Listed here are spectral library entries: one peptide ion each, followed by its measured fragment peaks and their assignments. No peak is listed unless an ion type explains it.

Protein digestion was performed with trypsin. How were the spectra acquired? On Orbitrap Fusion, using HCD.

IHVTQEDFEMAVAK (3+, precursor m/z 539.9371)
147.113 51 y(1)
200.139 16 y(2)-H2O
203.085 20 int. MA
218.150 82 y(2)
227.066 14 int. ED-H2O
230.113 12 int. TQ
235.108 26 int. DF-CO
237.135 16 int. HV
245.076 10 int. ED
249.123 11 int. FE-CO
251.150 100 b(2)
263.104 10 int. DF
277.118 24 int. FE
302.154 20 int. MAV
314.116 12 int. EMA-H2O
317.219 30 y(3)
332.128 16 int. EMA
350.219 94 b(3)
373.194 10 int. MAVA
388.256 50 y(4)
392.147 12 int. EDF
433.256 24 b(4)-H2O
451.266 31 b(4)
479.196 10 int. FEMA
519.296 87 y(5)
561.313 12 b(5)-H2O
579.326 44 b(5)
630.329 21 y(6)-H2O
648.339 57 y(6)
708.368 22 b(6)
795.408 26 y(7)
823.395 53 b(7)
910.435 21 y(8)
Estimated confidence: confident, 99%

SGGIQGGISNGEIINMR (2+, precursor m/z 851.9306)
420.201 27 y(3)
533.287 22 y(4)
946.484 26 y(8)
1033.509 84 y(9)
1146.581 21 y(10)
1203.606 33 y(11)
1260.633 100 y(12)
1388.693 37 y(13)
Estimated confidence: confident, 99%

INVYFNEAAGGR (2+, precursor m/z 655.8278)
120.081 4 F immonium
136.076 12 Y immonium
158.092 2 y(1)-NH3
175.119 5 y(1)
186.124 13 int. NV-CO
200.139 7 a(2)
211.108 16 b(2)-NH3
214.119 7 int. NV
215.114 1 y(2)-NH3
228.134 100 b(2)
232.141 2 y(2)
235.144 7 int. VY-CO
244.093 2 int. NE
262.119 2 int. FN
263.139 4 int. VY
272.135 2 y(3)-NH3
283.144 4 int. YF-CO
289.162 8 y(3)
299.208 2 a(3)
310.177 2 b(3)-NH3
311.139 3 int. YF
315.131 3 int. NEA
327.203 23 b(3)
343.172 3 y(4)-NH3
360.199 9 y(4)
377.182 5 int. NVY
391.162 2 int. FNE
414.209 1 y(5)-NH3
431.237 21 y(5)
462.199 2 int. FNEA
524.250 1 int. NVYF
542.268 3 y(10)++
554.221 1 int. YFNE
560.279 12 y(6)
674.322 39 y(7)
804.365 4 y(8)-NH3
821.390 73 y(8)
967.429 4 y(9)-NH3
984.454 90 y(9)
1083.522 37 y(10)
1180.535 2 y(11)-NH3
1197.565 12 y(11)
Estimated confidence: confident, 99%